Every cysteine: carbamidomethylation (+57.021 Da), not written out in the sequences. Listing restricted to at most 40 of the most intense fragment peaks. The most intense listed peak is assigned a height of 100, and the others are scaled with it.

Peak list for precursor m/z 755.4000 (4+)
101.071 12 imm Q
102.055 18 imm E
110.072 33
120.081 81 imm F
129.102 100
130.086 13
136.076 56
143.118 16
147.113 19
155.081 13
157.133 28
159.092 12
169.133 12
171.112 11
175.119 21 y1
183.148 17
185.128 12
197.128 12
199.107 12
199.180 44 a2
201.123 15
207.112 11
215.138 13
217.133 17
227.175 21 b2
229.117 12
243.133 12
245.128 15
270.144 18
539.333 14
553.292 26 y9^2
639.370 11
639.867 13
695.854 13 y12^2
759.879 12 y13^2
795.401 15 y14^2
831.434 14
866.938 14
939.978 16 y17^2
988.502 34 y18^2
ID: LLEFNQGKLPFAAAQIGN[Deamidated]SFRNEISPR - likely, 80% or LLEFNQGKLPFAAAQIGNSFRN[Deamidated]EISPR - long shot, 10%
Protein match: Glycine--tRNA ligase (GARS1, P41250)
Organism: Homo sapiens

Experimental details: Source species: Homo sapiens. Experimental condition: material: primary fibroblasts; treatment: interleukin 1-beta; extract: cytoplasmic fraction; method: Q Exactive, data-dependent, label-free. Enzymatic digestion was performed using trypsin. The method of fragmentation was HCD.